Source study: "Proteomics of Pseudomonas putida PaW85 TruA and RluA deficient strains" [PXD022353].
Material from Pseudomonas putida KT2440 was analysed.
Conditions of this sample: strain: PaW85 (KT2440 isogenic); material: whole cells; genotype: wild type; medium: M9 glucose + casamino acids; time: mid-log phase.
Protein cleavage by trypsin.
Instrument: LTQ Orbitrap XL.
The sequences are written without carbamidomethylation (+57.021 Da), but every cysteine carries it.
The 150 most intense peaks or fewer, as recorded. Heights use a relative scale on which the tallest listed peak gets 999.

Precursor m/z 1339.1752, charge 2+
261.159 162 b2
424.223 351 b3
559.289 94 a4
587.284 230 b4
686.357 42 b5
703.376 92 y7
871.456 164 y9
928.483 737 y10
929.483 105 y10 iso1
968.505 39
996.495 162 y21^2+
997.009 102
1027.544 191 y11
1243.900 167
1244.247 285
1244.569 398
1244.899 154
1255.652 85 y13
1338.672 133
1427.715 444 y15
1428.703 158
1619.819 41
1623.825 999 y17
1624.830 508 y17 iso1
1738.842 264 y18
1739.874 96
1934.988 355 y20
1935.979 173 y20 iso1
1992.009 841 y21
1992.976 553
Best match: FIYYVGPVDPVGDEVVGPAGPTTATR
Estimated confidence: 0.99
Calculated mass: 2676.3435 Da; Precursor error: -2.9 ppm; Cleavages seen: 13 of 25; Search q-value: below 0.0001; Organism: Pseudomonas putida; Neutral mass: 2676.336 Da